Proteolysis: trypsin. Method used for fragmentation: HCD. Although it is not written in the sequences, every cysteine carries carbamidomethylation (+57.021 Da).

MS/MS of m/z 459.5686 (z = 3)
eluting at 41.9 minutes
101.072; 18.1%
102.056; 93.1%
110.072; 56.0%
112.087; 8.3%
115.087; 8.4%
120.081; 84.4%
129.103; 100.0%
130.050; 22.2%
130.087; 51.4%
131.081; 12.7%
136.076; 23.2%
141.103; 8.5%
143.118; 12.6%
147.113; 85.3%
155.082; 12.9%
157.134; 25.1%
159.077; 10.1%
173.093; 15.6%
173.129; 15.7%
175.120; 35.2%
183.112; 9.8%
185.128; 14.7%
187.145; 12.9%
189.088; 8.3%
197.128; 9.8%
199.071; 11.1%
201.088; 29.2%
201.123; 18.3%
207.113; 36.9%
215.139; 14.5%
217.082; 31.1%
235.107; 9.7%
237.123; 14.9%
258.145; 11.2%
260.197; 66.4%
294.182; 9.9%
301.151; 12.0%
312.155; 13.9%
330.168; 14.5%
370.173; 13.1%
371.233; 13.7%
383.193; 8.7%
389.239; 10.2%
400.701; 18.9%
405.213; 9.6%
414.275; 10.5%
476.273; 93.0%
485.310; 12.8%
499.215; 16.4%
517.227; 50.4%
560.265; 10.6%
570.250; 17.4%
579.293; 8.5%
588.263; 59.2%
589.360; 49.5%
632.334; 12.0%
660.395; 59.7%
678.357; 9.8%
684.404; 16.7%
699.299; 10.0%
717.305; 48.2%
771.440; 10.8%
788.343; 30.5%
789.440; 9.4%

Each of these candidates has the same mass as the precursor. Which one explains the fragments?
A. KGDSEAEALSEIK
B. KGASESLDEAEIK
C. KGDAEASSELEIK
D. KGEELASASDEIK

Answer: A, KGDSEAEALSEIK. b and y ions matched: 12 for A, 5 for B, 4 for C and 3 for D.

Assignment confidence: confident
Matched peaks: 102.056 = immonium E | 129.103 = y1-H2O | 130.087 = y1-NH3 | 147.113 = y1 | 157.134 = int AL-CO | 173.093 = int EA-CO | 173.129 = int LS-CO | 183.112 = int LS-H2O | 185.128 = int AL | 189.088 = int SE-CO | 199.071 = int SE-H2O | 201.088 = int EA | 201.123 = int LS | 217.082 = int SE | 260.197 = y2 | 301.151 = b3 | 312.155 = int LSE-H2O | 330.168 = int LSE | 370.173 = b4-H2O | 371.233 = y3-H2O | 389.239 = y3 | 476.273 = y4 | 499.215 = b5-H2O | 517.227 = b5 | 560.265 = a6 | 570.250 = b6-H2O | 588.263 = b6 | 589.360 = y5 | 660.395 = y6 | 699.299 = b7-H2O | 717.305 = b7 | 788.343 = b8 | 789.440 = y7